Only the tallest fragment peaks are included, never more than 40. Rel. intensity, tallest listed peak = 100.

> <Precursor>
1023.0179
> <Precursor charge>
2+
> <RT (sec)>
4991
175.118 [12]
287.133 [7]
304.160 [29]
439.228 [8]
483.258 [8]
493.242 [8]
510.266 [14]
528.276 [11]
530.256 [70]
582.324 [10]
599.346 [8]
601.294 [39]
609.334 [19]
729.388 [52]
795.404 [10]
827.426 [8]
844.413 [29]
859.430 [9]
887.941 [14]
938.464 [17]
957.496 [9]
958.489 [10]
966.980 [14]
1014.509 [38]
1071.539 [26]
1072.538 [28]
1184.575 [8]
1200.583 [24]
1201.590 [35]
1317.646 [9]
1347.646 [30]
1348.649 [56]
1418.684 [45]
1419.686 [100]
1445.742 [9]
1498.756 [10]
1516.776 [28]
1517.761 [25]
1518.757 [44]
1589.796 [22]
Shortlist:
1. LGTGQAVAFENIDKAPEER: 99%
Modified residues: none | Calculated monoisotopic mass: 2044.0225 Da | Precursor error: -0.6 ppm | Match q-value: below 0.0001 | Observed mass: 2044.021 Da
Explained peaks: 175.118 [y1+], 287.133 [y2-NH3+], 304.160 [y2+], 439.228 [b5-H2O+], 510.266 [b6-H2O+], 528.276 [b6+], 530.256 [y4+], 601.294 [y5+], 609.334 [b7-H2O+], 729.388 [y6+], 844.413 [y7+], 957.496 [y8+], 1014.509 [precursor-NH3++], 1071.539 [y9+], 1072.538 [y9+ 13C], 1200.583 [y10+], 1347.646 [y11+], 1418.684 [y12+], 1498.756 [b15-NH3+], 1517.761 [y13+], 1518.757 [y13+ 13C]

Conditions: Conditions of this sample: material: cell lysate; treatment: vehicle (DMSO); time: 4 h. Protein digestion was performed with trypsin. MS instrument: Orbitrap Fusion.